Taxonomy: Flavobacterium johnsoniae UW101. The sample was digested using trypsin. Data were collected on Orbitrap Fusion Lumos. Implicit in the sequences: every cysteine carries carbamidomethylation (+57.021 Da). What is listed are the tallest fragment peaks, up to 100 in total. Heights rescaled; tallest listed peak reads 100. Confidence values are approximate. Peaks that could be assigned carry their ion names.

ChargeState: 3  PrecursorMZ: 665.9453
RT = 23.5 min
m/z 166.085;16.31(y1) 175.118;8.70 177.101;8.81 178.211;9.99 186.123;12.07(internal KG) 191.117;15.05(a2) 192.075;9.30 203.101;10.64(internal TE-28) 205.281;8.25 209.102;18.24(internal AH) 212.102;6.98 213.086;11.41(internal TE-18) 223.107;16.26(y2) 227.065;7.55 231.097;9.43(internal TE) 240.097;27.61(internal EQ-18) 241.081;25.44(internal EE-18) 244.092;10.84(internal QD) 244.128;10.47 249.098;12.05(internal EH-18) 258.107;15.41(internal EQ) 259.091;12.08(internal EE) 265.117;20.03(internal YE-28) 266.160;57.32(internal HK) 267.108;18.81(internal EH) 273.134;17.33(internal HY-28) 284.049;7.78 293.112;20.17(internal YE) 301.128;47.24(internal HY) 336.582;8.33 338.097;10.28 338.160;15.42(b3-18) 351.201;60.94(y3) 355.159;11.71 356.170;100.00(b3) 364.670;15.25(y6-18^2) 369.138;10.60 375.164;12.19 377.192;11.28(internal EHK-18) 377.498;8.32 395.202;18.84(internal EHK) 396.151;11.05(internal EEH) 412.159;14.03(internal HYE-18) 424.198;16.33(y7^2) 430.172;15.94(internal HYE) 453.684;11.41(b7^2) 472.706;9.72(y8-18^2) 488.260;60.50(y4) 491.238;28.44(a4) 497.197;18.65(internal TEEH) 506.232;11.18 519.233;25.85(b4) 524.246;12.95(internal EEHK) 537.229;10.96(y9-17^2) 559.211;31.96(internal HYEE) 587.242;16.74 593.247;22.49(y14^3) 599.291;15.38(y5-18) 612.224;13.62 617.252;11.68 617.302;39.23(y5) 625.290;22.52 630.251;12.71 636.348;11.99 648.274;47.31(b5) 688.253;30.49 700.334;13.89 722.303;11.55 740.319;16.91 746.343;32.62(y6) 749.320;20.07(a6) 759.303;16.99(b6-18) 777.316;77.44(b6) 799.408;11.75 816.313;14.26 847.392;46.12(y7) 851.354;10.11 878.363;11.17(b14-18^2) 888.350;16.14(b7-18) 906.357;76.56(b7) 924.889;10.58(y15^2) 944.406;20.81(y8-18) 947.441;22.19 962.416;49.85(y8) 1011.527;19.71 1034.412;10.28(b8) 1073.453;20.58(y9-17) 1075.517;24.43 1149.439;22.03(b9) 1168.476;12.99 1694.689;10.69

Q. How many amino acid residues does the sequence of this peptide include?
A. It has 16 residues.

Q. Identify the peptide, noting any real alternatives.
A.
  FAHYEEEQDTEEHKGF: 99%